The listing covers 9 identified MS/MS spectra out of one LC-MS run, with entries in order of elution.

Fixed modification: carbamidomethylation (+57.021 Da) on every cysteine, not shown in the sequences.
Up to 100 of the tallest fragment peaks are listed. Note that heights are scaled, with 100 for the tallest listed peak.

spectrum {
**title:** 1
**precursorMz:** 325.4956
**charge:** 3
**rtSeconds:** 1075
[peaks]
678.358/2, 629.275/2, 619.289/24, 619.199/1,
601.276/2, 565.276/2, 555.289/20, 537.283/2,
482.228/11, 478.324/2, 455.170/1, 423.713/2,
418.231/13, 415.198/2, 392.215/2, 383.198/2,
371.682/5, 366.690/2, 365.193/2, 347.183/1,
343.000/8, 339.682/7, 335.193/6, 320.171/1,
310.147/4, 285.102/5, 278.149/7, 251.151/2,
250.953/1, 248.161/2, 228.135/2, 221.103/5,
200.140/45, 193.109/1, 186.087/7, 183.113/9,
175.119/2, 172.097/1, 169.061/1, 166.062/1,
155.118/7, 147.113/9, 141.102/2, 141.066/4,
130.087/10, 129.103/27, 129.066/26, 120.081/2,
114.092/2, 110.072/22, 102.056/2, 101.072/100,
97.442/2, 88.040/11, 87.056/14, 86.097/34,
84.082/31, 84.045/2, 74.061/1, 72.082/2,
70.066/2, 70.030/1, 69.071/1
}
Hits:
1) GANIHM[+15.9949]STK (very high)
Modifications: oxidation on M6
Explained intensity: 81%
Bond coverage: 7 of 8
Source protein: Ankyrin-2 (Ank2, Q8C8R3)
Ion assignments:
m/z 74.061: y1^2
m/z 84.082: immonium K-NH3
m/z 86.097: immonium L/I
m/z 87.056: immonium N
m/z 101.072: a2
m/z 110.072: immonium H
m/z 129.066: b2
m/z 129.103: y1-H2O
m/z 130.087: y1-NH3
m/z 147.113: y1
m/z 186.087: AN internal
m/z 200.140: NI-CO internal
m/z 228.135: NI internal
m/z 248.161: y2
m/z 251.151: IH internal
m/z 278.149: y5-CH4SO^2
m/z 285.102: HM[+15.9949] internal
m/z 310.147: y5^2
m/z 335.193: y3
m/z 365.193: NIH internal
m/z 366.690: y6^2
m/z 415.198: y7-NH3^2
m/z 418.231: y4-CH4SO
m/z 423.713: y7^2
m/z 482.228: y4
m/z 555.289: y5-CH4SO
m/z 601.276: y5-H2O
m/z 619.289: y5

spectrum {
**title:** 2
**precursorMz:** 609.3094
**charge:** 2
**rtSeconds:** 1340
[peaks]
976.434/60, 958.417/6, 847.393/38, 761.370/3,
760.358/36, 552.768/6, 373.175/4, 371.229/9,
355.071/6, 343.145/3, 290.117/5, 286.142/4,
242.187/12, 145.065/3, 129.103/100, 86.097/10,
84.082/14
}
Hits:
1) IKESPSEQGSR (high)
Modifications: none
Explained intensity: 60%
Bond coverage: 4 of 10
Source protein: Calmin (Clmn, Q8C5W0)
Ion assignments:
m/z 84.082: immonium K-NH3
m/z 86.097: immonium L/I
m/z 242.187: b2
m/z 371.229: b3
m/z 552.768: y10^2
m/z 760.358: y7
m/z 847.393: y8
m/z 958.417: y9-H2O
m/z 976.434: y9

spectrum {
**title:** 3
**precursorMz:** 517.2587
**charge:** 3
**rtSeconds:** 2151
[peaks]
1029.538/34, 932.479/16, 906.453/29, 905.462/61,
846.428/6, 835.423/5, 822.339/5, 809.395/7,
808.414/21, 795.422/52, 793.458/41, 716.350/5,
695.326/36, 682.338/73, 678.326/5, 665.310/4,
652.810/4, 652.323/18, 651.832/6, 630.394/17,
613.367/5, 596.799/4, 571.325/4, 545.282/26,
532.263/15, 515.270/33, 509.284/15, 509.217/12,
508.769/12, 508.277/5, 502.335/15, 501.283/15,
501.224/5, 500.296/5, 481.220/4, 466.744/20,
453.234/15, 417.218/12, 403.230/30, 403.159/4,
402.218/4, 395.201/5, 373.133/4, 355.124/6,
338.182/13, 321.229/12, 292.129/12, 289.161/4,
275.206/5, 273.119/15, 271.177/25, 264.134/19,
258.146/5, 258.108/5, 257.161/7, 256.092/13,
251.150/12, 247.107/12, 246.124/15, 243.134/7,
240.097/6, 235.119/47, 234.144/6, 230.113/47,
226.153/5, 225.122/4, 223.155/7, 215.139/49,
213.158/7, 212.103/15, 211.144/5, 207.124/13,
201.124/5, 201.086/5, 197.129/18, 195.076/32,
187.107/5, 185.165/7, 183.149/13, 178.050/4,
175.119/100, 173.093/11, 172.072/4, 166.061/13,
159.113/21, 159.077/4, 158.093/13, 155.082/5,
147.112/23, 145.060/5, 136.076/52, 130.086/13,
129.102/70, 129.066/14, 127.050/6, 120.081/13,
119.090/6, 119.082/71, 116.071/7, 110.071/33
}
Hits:
1) TQQYPHLHQQNR (very high)
Modifications: none
Explained intensity: 33%
Bond coverage: 10 of 11
Source protein: Protein TANC2 (Tanc2, A2A690)
Ion assignments:
m/z 110.071: immonium H
m/z 136.076: immonium Y
m/z 158.093: y1-NH3
m/z 175.119: y1
m/z 212.103: b2-H2O
m/z 230.113: b2
m/z 289.161: y2
m/z 417.218: y3
m/z 466.744: y7^2
m/z 515.270: y8^2
m/z 545.282: y4
m/z 596.799: y9^2
m/z 652.323: y10-NH3^2
m/z 665.310: y5-NH3
m/z 682.338: y5
m/z 716.350: y11-NH3^2
m/z 795.422: y6
m/z 932.479: y7
m/z 1029.538: y8

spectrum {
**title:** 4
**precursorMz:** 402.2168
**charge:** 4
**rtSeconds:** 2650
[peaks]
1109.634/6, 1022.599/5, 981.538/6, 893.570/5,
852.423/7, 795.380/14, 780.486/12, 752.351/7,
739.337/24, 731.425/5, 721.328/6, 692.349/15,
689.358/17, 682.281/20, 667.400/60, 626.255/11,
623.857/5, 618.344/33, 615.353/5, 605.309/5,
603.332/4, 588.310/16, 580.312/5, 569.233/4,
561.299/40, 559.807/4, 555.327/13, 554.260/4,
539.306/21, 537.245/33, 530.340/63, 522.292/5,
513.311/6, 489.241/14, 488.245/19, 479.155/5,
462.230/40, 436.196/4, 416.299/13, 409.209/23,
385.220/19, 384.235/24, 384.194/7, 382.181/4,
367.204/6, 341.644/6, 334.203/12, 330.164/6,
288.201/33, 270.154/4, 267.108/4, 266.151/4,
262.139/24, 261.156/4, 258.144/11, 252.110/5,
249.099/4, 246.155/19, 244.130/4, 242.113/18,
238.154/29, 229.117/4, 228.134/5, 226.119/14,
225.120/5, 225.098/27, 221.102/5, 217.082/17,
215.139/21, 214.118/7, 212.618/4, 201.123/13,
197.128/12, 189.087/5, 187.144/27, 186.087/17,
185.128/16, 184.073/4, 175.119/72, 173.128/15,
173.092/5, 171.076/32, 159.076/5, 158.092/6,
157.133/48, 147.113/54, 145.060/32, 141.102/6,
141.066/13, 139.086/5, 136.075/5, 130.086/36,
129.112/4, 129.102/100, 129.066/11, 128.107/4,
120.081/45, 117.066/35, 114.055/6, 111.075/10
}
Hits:
1) SGGASHSELIHNLRK (very high)
Modifications: none
Explained intensity: 32%
Bond coverage: 10 of 14
Source protein: Protein-L-isoaspartate(D-aspartate) O-methyltransferase (Pcmt1, P23506)
Ion assignments:
m/z 117.066: a2
m/z 129.102: y1-H2O
m/z 130.086: y1-NH3
m/z 145.060: b2
m/z 147.113: y1
m/z 184.073: b3-H2O
m/z 186.087: GGA internal
m/z 330.164: SEL internal
m/z 334.203: y5^2
m/z 384.235: NLR internal
m/z 416.299: y3
m/z 513.311: y4-NH3
m/z 530.340: y4
m/z 555.327: y9^2
m/z 623.857: y10^2
m/z 667.400: y5
m/z 780.486: y6
m/z 893.570: y7
m/z 1022.599: y8
m/z 1109.634: y9

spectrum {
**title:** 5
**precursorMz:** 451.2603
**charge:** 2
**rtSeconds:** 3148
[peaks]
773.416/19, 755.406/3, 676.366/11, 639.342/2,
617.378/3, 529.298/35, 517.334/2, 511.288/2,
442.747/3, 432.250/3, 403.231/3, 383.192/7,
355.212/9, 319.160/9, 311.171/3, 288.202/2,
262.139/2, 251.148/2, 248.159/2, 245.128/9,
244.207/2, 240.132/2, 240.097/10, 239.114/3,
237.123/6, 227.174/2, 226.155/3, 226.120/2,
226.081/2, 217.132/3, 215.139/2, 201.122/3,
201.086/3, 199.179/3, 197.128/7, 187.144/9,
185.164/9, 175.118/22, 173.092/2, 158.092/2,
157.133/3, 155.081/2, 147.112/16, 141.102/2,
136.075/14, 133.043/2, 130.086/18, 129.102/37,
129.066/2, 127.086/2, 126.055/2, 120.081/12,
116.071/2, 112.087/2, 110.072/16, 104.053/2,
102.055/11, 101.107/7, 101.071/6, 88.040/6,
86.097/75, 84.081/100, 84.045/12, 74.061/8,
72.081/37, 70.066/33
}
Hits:
1) KPFPIGDK (very high)
Modifications: none
Explained intensity: 62%
Bond coverage: 6 of 7
Source protein: Actin-binding LIM protein 3 (Ablim3, Q69ZX8)
Ion assignments:
m/z 70.066: immonium P
m/z 84.081: immonium K-NH3
m/z 86.097: immonium L/I
m/z 88.040: immonium D
m/z 101.107: a1
m/z 120.081: immonium F
m/z 129.102: y1-H2O
m/z 130.086: y1-NH3
m/z 147.112: y1
m/z 226.155: b2
m/z 262.139: y2
m/z 319.160: y3
m/z 355.212: b3-H2O
m/z 383.192: PIGD internal
m/z 442.747: precursor-NH3^2
m/z 511.288: y5-H2O
m/z 529.298: y5
m/z 676.366: y6
m/z 755.406: b7
m/z 773.416: y7

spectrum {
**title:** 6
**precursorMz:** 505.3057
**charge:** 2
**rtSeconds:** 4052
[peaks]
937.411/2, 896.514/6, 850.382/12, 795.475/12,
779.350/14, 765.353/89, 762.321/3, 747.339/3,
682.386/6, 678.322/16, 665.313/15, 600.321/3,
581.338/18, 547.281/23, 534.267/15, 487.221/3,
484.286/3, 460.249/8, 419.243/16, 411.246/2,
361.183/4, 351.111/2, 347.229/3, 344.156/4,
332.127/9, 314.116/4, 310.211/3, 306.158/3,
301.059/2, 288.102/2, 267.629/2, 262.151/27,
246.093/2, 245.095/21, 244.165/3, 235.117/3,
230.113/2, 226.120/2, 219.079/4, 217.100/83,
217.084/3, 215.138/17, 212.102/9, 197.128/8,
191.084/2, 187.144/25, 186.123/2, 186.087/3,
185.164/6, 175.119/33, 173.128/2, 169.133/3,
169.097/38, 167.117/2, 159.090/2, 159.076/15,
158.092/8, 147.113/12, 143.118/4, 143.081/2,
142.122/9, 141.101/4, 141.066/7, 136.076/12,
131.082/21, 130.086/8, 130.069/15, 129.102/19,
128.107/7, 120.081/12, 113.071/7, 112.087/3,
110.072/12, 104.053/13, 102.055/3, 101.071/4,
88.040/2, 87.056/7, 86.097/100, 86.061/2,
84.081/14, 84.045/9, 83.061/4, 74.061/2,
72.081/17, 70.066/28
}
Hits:
1) LTLTPHSLK (very high)
Modifications: none
Explained intensity: 30%
Bond coverage: 7 of 8
Source protein: Synaptosomal-associated protein 47 (Snap47, Q8R570)
Ion assignments:
m/z 70.066: immonium P
m/z 74.061: immonium T
m/z 84.081: immonium K-NH3
m/z 86.097: immonium L/I
m/z 110.072: immonium H
m/z 129.102: y1-H2O
m/z 130.086: y1-NH3
m/z 147.113: y1
m/z 187.144: a2
m/z 197.128: b2-H2O
m/z 215.138: b2
m/z 310.211: b3-H2O
m/z 347.229: y3
m/z 484.286: y4
m/z 581.338: y5
m/z 682.386: y6
m/z 795.475: y7
m/z 896.514: y8

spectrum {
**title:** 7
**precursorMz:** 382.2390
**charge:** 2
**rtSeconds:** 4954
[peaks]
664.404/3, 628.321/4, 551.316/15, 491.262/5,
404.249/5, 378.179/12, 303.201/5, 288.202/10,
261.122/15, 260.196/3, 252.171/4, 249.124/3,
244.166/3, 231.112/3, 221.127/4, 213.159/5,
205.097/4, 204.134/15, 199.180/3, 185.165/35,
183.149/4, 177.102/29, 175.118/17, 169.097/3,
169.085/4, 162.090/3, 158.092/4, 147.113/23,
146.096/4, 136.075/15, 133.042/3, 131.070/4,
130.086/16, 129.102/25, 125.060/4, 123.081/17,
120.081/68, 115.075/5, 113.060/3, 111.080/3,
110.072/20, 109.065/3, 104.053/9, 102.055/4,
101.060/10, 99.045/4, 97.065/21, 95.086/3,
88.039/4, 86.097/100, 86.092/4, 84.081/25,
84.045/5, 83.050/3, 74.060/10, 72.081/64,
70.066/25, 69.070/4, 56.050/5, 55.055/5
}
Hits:
1) VLFTVGK (very high)
Modifications: none
Explained intensity: 57%
Bond coverage: 6 of 6
Source protein: TRPM8 channel-associated factor 1 (Tcaf1, Q8BNE1)
Ion assignments:
m/z 72.081: immonium V
m/z 74.060: immonium T
m/z 84.081: immonium K-NH3
m/z 86.097: immonium L/I
m/z 120.081: immonium F
m/z 129.102: y1-H2O
m/z 130.086: y1-NH3
m/z 147.113: y1
m/z 185.165: a2
m/z 204.134: y2
m/z 213.159: b2
m/z 221.127: FT-CO internal
m/z 231.112: FT-H2O internal
m/z 249.124: FT internal
m/z 303.201: y3
m/z 404.249: y4
m/z 551.316: y5
m/z 664.404: y6

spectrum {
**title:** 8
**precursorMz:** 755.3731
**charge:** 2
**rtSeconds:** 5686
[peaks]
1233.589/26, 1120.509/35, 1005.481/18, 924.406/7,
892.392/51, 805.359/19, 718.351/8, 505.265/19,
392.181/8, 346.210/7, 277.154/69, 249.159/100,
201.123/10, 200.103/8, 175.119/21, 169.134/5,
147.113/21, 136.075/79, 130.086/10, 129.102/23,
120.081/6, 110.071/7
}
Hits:
1) YLIDISSENEAQK (very high)
Modifications: none
Explained intensity: 89%
Bond coverage: 7 of 12
Source protein: Nesprin-1 (Syne1, Q6ZWR6)
Ion assignments:
m/z 129.102: y1-H2O
m/z 130.086: y1-NH3
m/z 136.075: immonium Y
m/z 147.113: y1
m/z 200.103: AQ internal
m/z 201.123: IS internal
m/z 249.159: a2
m/z 277.154: b2
m/z 346.210: y3
m/z 505.265: b4
m/z 805.359: y7
m/z 892.392: y8
m/z 1005.481: y9
m/z 1120.509: y10
m/z 1233.589: y11

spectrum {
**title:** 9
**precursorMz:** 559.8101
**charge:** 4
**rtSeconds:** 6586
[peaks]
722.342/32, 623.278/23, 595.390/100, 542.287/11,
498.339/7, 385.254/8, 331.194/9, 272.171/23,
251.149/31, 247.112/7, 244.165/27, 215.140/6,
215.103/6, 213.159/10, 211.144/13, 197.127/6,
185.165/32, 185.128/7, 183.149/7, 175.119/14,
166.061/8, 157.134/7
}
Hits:
1) IHAGDEVIQVNHQTVPLIPR (high)
Modifications: none
Explained intensity: 78%
Bond coverage: 8 of 19
Ion assignments:
m/z 175.119: y1
m/z 183.149: PL-CO internal
m/z 185.165: VI-CO internal
m/z 197.127: VP internal
m/z 211.144: PL internal
m/z 213.159: VI internal
m/z 251.149: b2
m/z 272.171: y2
m/z 385.254: y3
m/z 498.339: y4
m/z 595.390: y5
m/z 623.278: b6
m/z 722.342: b7

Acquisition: The sample was sourced from Mus musculus. Sample details: material: whole brain lysate immunoprecipitate; treatment: control IgG IP; extract: gel plug in-gel tryptic digest. Enzyme: trypsin. These spectra were measured on Q Exactive Plus.